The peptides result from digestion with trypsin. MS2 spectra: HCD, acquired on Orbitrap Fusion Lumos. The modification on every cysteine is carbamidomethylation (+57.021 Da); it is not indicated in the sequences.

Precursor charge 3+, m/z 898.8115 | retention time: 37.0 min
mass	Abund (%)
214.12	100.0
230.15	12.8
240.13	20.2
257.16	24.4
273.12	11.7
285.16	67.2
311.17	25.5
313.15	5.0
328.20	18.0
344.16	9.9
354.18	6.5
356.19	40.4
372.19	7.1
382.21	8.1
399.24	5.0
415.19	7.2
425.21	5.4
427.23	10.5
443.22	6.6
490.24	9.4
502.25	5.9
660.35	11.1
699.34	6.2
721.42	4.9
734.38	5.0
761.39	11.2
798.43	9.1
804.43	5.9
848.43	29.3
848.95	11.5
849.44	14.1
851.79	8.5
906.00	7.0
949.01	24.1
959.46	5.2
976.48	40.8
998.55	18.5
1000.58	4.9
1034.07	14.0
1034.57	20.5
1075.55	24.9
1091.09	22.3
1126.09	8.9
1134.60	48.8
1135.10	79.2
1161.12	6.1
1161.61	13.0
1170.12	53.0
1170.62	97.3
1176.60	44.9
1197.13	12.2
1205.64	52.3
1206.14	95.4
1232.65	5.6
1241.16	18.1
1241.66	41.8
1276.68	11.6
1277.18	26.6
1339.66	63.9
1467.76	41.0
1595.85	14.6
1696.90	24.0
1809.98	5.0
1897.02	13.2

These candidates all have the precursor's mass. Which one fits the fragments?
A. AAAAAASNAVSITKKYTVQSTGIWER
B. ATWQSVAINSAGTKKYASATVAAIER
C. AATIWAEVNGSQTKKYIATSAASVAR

Final answer: A, AAAAAASNAVSITKKYTVQSTGIWER.

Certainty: 99%
Peak identities:
b3: 214.12
y21^2+ isotope: 1170.62
y22^2+ isotope: 1206.14
y20^2+ isotope: 1135.10
b4: 285.16
y11: 1339.66
y21^2+: 1170.12
y22^2+: 1205.64
y20^2+: 1134.60
y10: 1176.60
y23^2+ isotope: 1241.66
y12: 1467.76
y8: 976.48
b5: 356.19
y7: 848.43
y24^2+ isotope: 1277.18
y9: 1075.55
a4: 257.16
y16^2+: 949.01
y14: 1696.90
y19^2+: 1091.09
y18^2+ isotope: 1034.57
y17^2+: 998.55
y23^2+: 1241.16
a5: 328.20
y13: 1595.85
y18^2+: 1034.07
y16: 1897.02
y21-NH3^2+: 1161.61
internal TK: 230.15
y22-NH3^2+: 1197.13
internal ASN: 273.12
y24^2+: 1276.68
y14^2+: 848.95
y6: 761.39
y5: 660.35
b6: 427.23
internal AASN: 344.16
y3: 490.24
y20-NH3^2+: 1126.09
internal SNAV: 372.19
b9: 699.34
y21-H2O^2+: 1161.12
y23-NH3^2+: 1232.65
y8-NH3: 959.46
y12^2+: 734.38
a6: 399.24
y15: 1809.98